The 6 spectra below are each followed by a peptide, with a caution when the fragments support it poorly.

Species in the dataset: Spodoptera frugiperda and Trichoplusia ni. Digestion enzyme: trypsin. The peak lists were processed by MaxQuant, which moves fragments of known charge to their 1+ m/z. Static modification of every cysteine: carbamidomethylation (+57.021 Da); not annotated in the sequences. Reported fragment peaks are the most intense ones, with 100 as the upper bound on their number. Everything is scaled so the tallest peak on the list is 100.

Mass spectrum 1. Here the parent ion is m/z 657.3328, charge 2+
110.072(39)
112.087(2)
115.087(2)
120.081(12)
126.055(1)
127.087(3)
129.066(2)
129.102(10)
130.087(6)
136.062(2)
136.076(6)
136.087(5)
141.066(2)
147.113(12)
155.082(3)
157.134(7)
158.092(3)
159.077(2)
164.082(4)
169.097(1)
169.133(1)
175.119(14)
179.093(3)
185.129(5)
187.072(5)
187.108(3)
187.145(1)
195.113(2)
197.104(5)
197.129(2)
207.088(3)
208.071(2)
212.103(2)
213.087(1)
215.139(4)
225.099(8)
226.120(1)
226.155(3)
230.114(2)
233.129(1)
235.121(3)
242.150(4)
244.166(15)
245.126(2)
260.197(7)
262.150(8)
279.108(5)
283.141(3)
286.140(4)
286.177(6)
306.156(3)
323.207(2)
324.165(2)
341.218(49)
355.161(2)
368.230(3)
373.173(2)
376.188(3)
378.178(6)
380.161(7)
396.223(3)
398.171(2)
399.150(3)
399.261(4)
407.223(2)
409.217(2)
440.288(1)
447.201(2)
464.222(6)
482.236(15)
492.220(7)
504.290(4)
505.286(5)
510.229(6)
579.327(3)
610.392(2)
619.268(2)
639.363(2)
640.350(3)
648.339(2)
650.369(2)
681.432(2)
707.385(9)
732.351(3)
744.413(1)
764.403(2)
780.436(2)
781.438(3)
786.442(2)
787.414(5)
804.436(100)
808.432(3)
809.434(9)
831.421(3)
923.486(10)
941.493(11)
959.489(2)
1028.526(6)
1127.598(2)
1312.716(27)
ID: ADVSHPGAGIFSR
Conf.: almost certain, 99%
Modifications: none; Monoisotopic mass: 1312.6524 Da; Precursor error: -1.0 ppm; Share of listed intensity explained: 53%; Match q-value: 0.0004
Fragment matches:
* 175.119 = y(1)
* 262.150 = y(2)
* 409.217 = y(3)
* 579.327 = y(5)
* 650.369 = y(6)
* 707.385 = y(7)
* 804.436 = y(8)
* 941.493 = y(9)
* 1028.526 = y(10)
* 1127.598 = y(11)
* 187.072 = b(2)
* 286.140 = b(3)
* 373.173 = b(4)
* 510.229 = b(5)
* 158.092 = y(1)-NH3
* 245.126 = y(2)-NH3
* 504.290 = y(4)-H2O
* 787.414 = y(8)-NH3
* 923.486 = y(9)-H2O
* 355.161 = b(4)-H2O
* 492.220 = b(5)-H2O
* 159.077 = a(2)
* 482.236 = a(5)
* 127.087 = int(PG-CO)
* 129.066 = int(GA)
* 155.082 = int(PG)
* 169.097 = int(VS-H2O)
* 187.108 = int(VS)
* 197.104 = int(SH-CO)
* 207.088 = int(SH-H2O)
* 225.099 = int(SH)
* 226.120 = int(PGA)
* 235.121 = int(HP)
* 242.150 = int(AGI)
* 283.141 = int(PGAG)
* 306.156 = int(VSH-H2O)
* 324.165 = int(VSH)
* 396.223 = int(PGAGI)
* 110.072 = imm H
* 112.087 = imm R-NH3
* 120.081 = imm F

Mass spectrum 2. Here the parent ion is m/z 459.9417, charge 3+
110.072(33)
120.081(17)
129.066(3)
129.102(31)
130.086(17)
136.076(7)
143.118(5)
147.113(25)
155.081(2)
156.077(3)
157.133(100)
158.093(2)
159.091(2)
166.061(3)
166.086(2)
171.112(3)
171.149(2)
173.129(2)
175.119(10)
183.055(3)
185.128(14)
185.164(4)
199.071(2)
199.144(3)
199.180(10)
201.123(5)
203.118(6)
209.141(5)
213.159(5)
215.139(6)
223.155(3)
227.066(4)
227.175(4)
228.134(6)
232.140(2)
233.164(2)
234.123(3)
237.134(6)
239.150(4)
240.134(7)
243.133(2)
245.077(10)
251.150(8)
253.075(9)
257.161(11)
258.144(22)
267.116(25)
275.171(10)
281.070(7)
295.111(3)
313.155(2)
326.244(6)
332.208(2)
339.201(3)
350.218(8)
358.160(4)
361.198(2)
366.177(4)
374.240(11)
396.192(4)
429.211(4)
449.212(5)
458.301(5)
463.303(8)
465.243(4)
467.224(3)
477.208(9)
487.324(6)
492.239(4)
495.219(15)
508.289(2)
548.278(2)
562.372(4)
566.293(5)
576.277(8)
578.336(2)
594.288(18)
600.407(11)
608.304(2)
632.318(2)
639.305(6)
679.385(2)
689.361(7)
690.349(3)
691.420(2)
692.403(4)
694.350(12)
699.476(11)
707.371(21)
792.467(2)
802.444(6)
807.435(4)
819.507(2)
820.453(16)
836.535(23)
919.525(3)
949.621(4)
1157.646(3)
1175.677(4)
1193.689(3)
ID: AIEDIHVLIVQK
Conf.: almost certain, 99%
Modifications: none; Monoisotopic mass: 1376.8028 Da; Precursor error: +0.4 ppm; Share of listed intensity explained: 49%; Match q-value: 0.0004
Fragment matches:
* 147.113 = y(1)
* 275.171 = y(2)
* 374.240 = y(3)
* 487.324 = y(4)
* 600.407 = y(5)
* 699.476 = y(6)
* 836.535 = y(7)
* 949.621 = y(8)
* 1193.689 = y(10)
* 185.128 = b(2)
* 129.102 = y(1)-H2O
* 130.086 = y(1)-NH3
* 257.161 = y(2)-H2O
* 258.144 = y(2)-NH3
* 819.507 = y(7)-NH3
* 1175.677 = y(10)-H2O
* 157.133 = a(2)
* 326.244 = int(VLI)
* 350.218 = int(IHV)
* 358.160 = int(IED)
* 366.177 = int(DIH)
* 463.303 = int(IHVL)
* 465.243 = int(DIHV)
* 495.219 = int(EDIH)
* 110.072 = imm H

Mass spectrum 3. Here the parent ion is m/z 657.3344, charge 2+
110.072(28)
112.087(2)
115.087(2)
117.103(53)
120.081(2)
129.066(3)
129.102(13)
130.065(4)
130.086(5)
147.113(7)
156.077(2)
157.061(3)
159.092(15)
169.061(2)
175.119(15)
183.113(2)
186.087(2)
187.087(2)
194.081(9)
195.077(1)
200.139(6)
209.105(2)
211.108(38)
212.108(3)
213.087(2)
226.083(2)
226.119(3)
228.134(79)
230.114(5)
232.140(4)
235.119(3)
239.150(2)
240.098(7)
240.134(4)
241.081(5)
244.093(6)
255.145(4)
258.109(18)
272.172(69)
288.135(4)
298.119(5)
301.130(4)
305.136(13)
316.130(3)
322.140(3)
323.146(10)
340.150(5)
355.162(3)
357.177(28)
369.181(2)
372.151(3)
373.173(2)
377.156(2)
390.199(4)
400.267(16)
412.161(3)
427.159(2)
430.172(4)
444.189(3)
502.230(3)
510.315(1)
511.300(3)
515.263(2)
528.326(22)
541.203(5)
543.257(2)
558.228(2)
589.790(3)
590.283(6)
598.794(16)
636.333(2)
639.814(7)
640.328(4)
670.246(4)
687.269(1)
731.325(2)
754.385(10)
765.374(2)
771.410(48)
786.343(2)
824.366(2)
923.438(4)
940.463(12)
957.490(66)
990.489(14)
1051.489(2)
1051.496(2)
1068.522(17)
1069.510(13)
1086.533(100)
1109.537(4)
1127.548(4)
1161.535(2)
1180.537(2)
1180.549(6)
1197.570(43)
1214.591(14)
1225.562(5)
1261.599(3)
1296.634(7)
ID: VQEWNEQKPR
Conf.: almost certain, 99%
Modifications: none; Monoisotopic mass: 1312.6524 Da; Precursor error: +1.4 ppm; Share of listed intensity explained: 70%; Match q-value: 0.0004
Fragment matches:
* 175.119 = y(1)
* 272.172 = y(2)
* 400.267 = y(3)
* 528.326 = y(4)
* 771.410 = y(6)
* 957.490 = y(7)
* 1086.533 = y(8)
* 1214.591 = y(9)
* 228.134 = b(2)
* 357.177 = b(3)
* 543.257 = b(4)
* 786.343 = b(6)
* 255.145 = y(2)-NH3
* 510.315 = y(4)-H2O
* 511.300 = y(4)-NH3
* 754.385 = y(6)-NH3
* 940.463 = y(7)-NH3
* 1068.522 = y(8)-H2O
* 1069.510 = y(8)-NH3
* 1197.570 = y(9)-NH3
* 598.794 = y(9)-H2O^2
* 211.108 = b(2)-NH3
* 340.150 = b(3)-NH3
* 200.139 = a(2)
* 515.263 = a(4)
* 226.083 = int(NE-H2O)
* 230.114 = int(QE-CO)
* 240.098 = int(QE-H2O)
* 244.093 = int(NE)
* 258.109 = int(QE)
* 288.135 = int(EW-CO)
* 298.119 = int(EW-H2O)
* 301.130 = int(WN)
* 316.130 = int(EW)
* 372.151 = int(NEQ)
* 412.161 = int(EWN-H2O)
* 430.172 = int(EWN)
* 444.189 = int(QEW)
* 558.228 = int(QEWN)
* 112.087 = imm R-NH3
* 159.092 = imm W

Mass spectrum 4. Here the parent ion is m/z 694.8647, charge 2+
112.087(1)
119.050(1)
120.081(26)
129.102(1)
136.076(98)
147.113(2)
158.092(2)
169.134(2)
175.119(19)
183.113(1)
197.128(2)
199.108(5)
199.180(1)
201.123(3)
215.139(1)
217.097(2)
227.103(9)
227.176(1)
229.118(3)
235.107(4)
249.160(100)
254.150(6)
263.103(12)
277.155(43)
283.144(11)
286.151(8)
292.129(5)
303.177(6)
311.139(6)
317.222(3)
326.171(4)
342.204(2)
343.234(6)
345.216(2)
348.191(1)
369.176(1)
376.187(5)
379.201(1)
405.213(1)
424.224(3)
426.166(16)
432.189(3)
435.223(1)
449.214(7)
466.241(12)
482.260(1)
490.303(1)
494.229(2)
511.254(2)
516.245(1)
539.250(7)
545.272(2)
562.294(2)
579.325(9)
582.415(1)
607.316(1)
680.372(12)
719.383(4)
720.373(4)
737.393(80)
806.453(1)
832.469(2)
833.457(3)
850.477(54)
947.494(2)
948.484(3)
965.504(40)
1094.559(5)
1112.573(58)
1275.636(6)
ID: LYFDIGTLYQR
Conf.: about even, 50%
Lower-ranked matches: LYFDIGTIYQR (about even, 50%)
Fragment matches under the best match:
* 175.119 = y(1)
* 303.177 = y(2)
* 466.241 = y(3)
* 579.325 = y(4)
* 680.372 = y(5)
* 737.393 = y(6)
* 850.477 = y(7)
* 965.504 = y(8)
* 1112.573 = y(9)
* 1275.636 = y(10)
* 277.155 = b(2)
* 424.224 = b(3)
* 539.250 = b(4)
* 158.092 = y(1)-NH3
* 286.151 = y(2)-NH3
* 449.214 = y(3)-NH3
* 562.294 = y(4)-NH3
* 719.383 = y(6)-H2O
* 720.373 = y(6)-NH3
* 832.469 = y(7)-H2O
* 833.457 = y(7)-NH3
* 947.494 = y(8)-H2O
* 948.484 = y(8)-NH3
* 1094.559 = y(9)-H2O
* 249.160 = a(2)
* 511.254 = a(4)
* 197.128 = int(TL-H2O)
* 201.123 = int(DI-CO)
* 215.139 = int(TL)
* 229.118 = int(DI)
* 235.107 = int(FD-CO)
* 263.103 = int(FD)
* 283.144 = int(YF-CO)
* 292.129 = int(YQ)
* 311.139 = int(YF)
* 376.187 = int(FDI)
* 405.213 = int(LYQ)
* 426.166 = int(YFD)
* 435.223 = int(GTLY)
* 112.087 = imm R-NH3
* 120.081 = imm F
* 136.076 = imm Y

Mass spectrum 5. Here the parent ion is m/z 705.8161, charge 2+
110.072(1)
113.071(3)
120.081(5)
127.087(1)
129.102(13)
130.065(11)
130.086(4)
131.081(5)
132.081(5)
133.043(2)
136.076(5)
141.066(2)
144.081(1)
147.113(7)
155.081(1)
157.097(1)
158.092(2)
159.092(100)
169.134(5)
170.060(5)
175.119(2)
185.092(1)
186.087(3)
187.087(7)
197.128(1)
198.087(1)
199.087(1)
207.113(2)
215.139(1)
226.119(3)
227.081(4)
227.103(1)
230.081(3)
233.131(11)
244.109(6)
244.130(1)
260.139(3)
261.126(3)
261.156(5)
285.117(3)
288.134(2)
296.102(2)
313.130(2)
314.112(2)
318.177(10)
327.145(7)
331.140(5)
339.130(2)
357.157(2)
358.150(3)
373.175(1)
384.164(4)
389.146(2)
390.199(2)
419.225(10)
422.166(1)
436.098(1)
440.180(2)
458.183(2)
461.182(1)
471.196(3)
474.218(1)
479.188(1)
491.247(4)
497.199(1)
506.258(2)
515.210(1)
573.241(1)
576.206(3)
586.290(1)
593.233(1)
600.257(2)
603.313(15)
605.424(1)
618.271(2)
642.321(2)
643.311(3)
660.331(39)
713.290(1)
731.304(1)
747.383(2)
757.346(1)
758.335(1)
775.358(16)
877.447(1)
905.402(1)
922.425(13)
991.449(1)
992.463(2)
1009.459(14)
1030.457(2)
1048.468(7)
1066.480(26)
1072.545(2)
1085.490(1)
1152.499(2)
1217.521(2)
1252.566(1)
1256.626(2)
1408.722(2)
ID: GTWGSFDGPSTGNK
Conf.: almost certain, 99%
Modifications: none; Monoisotopic mass: 1409.6212 Da; Precursor error: -2.5 ppm; Share of listed intensity explained: 70%; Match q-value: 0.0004
Fragment matches:
* 147.113 = y(1)
* 261.156 = y(2)
* 318.177 = y(3)
* 419.225 = y(4)
* 506.258 = y(5)
* 603.313 = y(6)
* 660.331 = y(7)
* 775.358 = y(8)
* 922.425 = y(9)
* 1009.459 = y(10)
* 1066.480 = y(11)
* 1252.566 = y(12)
* 129.102 = y(1)-H2O
* 130.086 = y(1)-NH3
* 244.130 = y(2)-NH3
* 642.321 = y(7)-H2O
* 643.311 = y(7)-NH3
* 757.346 = y(8)-H2O
* 758.335 = y(8)-NH3
* 905.402 = y(9)-NH3
* 991.449 = y(10)-H2O
* 1048.468 = y(11)-H2O
* 141.066 = b(2)-H2O
* 327.145 = b(3)-H2O
* 384.164 = b(4)-H2O
* 471.196 = b(5)-H2O
* 618.271 = b(6)-H2O
* 131.081 = a(2)
* 127.087 = int(GP-CO)
* 155.081 = int(GP)
* 157.097 = int(PS-CO)
* 185.092 = int(PS)
* 244.109 = int(WG)
* 260.139 = int(TW-CO)
* 288.134 = int(TW)
* 313.130 = int(WGS-H2O)
* 331.140 = int(WGS)
* 120.081 = imm F
* 159.092 = imm W

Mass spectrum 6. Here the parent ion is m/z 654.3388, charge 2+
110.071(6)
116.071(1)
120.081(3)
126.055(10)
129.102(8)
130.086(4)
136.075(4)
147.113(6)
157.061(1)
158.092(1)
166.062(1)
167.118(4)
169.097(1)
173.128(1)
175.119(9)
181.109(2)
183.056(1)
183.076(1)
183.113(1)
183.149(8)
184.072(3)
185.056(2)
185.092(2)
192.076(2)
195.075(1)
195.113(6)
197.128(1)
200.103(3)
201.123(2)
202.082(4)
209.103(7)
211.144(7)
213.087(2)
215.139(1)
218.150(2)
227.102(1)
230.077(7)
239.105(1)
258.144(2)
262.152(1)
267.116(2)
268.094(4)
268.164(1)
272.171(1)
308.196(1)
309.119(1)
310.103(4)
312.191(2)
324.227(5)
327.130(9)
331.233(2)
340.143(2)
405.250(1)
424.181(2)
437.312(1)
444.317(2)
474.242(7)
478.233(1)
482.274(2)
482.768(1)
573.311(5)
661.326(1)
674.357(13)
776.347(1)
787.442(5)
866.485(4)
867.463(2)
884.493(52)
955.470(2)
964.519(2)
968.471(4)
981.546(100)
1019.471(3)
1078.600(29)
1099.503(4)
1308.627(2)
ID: NDPPPLTVGNQR
Conf.: almost certain, 99%
Modifications: none; Monoisotopic mass: 1306.6630 Da; Precursor error: +0.1 ppm; Share of listed intensity explained: 73%; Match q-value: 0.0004
Fragment matches:
* 175.119 = y(1)
* 474.242 = y(4)
* 573.311 = y(5)
* 674.357 = y(6)
* 787.442 = y(7)
* 884.493 = y(8)
* 981.546 = y(9)
* 1078.600 = y(10)
* 230.077 = b(2)
* 327.130 = b(3)
* 424.181 = b(4)
* 158.092 = y(1)-NH3
* 866.485 = y(8)-H2O
* 867.463 = y(8)-NH3
* 964.519 = y(9)-NH3
* 482.274 = y(9)-H2O^2
* 482.768 = y(9)-NH3^2
* 309.119 = b(3)-H2O
* 310.103 = b(3)-NH3
* 202.082 = a(2)
* 167.118 = int(PP-CO)
* 173.128 = int(TV-CO)
* 183.113 = int(TV-H2O)
* 183.149 = int(PL-CO)
* 185.092 = int(DP-CO)
* 195.113 = int(PP)
* 197.128 = int(LT-H2O)
* 201.123 = int(TV)
* 211.144 = int(PL)
* 213.087 = int(DP)
* 215.139 = int(LT)
* 258.144 = int(TVG)
* 308.196 = int(PPL)
* 312.191 = int(PLT)
* 405.250 = int(PPPL)